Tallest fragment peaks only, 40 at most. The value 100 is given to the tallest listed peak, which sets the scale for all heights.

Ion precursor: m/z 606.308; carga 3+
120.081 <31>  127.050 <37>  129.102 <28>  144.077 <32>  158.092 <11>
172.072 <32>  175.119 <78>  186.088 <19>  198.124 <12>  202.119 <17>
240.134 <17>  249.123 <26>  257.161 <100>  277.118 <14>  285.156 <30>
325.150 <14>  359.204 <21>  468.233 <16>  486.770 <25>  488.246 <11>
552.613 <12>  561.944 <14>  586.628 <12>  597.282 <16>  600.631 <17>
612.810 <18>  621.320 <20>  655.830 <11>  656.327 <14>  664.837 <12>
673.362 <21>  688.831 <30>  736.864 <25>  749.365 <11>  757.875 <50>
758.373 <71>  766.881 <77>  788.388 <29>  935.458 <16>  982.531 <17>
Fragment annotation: 175.119 (y(1)), 486.770 (y(7)(2+)), 621.320 (y(10)(2+)), 664.837 (y(11)(2+)), 766.881 (y(13)(2+)), 172.072 (b(1)), 285.156 (b(2)), 158.092 (y(1)-NH3), 612.810 (y(10)-NH3(2+)), 655.830 (y(11)-H2O(2+)), 656.327 (y(11)-NH3(2+)), 757.875 (y(13)-H2O(2+)), 758.373 (y(13)-NH3(2+)), 325.150 (b(3)-NH3), 144.077 (a(1)), 257.161 (a(2)), 600.631 (p-NH3(3+)), 120.081 (imm F)
Best match: [+57.0215]-NLGFSPGDREENIRR, possible, 40%
Measured neutral mass: 1815.902 Da

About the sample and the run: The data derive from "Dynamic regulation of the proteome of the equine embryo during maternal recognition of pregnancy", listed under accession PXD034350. Sample: Equus caballus. The study examines how the proteome and transcriptome of the equine embryo change during maternal recognition of pregnancy. Embryos were collected by uterine flushing from mares on days 10 to 13 after ovulation, and proteins were compared mainly between small (≤5 mm) and large (≥7 mm) embryos. Sample conditions: material: embryo (conceptus). The digesting enzyme was trypsin. MS instrument: Q Exactive HF | fragmentation: HCD.